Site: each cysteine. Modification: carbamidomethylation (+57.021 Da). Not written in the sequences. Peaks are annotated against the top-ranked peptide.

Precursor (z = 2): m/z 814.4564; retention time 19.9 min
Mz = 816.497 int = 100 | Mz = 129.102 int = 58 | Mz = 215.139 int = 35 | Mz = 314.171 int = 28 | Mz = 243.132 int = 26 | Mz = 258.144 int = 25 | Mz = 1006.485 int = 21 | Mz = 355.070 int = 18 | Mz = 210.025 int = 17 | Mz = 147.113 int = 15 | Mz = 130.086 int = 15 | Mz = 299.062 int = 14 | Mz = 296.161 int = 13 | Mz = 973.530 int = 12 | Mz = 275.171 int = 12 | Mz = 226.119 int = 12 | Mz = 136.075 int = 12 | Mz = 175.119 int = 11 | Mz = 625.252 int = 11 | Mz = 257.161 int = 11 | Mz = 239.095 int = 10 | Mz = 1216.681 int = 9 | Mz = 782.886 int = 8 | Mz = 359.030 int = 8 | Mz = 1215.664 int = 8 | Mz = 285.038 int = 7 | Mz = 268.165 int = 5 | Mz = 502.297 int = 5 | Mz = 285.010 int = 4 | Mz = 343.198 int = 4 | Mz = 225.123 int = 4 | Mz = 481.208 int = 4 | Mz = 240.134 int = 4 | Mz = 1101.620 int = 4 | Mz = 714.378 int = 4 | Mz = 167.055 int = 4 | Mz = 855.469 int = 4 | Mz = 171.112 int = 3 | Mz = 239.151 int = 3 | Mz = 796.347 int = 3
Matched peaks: 129.102 y1-18, 215.139 a2, 314.171 b3, 243.132 b2, 258.144 y2-17, 147.113 y1, 130.086 y1-17, 296.161 b3-18, 973.530 y8, 275.171 y2, 257.161 y2-18, 1215.664 y10, 502.297 y4, 343.198 internal TQL, 225.123 b2-18, 1101.620 y9, 855.469 y7-17
Peptide matches:
#1 ELAVNKTQLENIQK, probability 99%
Precursor mass error: +2.6 ppm
Intensity explained: 49%
Backbone bonds with an ion: 8 of 13
Protein match: Spectrin alpha chain, erythrocytic 1 (SPTA1, P02549)
Position in protein: 629-642
Order not fixed by the main ion series: E1-L2, T7-E10, N11-I12

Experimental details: Sample from Homo sapiens. Experimental condition: material: lung tissue; clinical group: adjacent non-tumor lung; method: label-free LC-MS/MS, Q Exactive, basic reversed-phase fractionation; fraction: bRPLC fraction 11. The digest was prepared with trypsin. Fragmentation was done with HCD.